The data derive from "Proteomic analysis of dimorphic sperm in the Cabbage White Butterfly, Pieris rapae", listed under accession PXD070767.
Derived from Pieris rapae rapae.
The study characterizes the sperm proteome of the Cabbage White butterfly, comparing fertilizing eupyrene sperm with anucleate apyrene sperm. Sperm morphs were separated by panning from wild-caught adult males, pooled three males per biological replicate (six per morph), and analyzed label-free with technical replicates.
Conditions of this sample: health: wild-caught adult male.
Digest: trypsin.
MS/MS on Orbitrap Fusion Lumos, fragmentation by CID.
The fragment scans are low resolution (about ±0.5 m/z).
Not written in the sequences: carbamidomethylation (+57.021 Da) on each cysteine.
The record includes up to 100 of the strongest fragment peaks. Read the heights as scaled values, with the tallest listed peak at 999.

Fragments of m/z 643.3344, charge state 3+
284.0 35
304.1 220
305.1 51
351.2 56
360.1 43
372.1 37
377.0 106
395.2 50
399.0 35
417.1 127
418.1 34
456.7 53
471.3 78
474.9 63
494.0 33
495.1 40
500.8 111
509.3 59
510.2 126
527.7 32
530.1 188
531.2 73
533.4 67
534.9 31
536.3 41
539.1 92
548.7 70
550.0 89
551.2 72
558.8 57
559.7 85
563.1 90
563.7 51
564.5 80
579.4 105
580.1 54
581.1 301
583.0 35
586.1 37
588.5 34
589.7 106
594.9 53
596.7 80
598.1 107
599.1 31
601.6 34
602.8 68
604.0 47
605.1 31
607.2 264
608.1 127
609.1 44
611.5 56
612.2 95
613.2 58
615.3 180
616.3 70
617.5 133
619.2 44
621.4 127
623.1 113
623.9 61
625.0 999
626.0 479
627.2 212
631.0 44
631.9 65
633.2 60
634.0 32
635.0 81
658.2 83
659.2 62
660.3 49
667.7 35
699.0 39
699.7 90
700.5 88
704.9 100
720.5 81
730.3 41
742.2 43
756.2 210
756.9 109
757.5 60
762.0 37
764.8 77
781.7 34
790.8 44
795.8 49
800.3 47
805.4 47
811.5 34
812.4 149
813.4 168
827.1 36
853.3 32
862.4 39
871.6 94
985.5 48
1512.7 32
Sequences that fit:
1) GENVADLIEDTLQILER, probability 0.99
Chemical formula: C82H138N22O31
Calculated mass: 1926.9898 Da
Matched intensity: 19%
Backbone bonds with an ion: 9 of 16
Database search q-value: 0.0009
Measured neutral mass: 1926.981 Da
Order taken from the database: G1-E2, N3-D6, E9-T11, E16-R17
What each peak is: 284.0 b3-NH3; 304.1 y2; 417.1 y3; 418.1 y3 iso1; 530.1 y4; 531.2 y4 iso1; 558.8 y9²⁺; 579.4 b11²⁺; 586.1 b6; 615.3 y10²⁺; 658.2 y5; 699.7 b13²⁺; 720.5 y12-H2O²⁺; 812.4 b8; 813.4 b15²⁺; 871.6 y15²⁺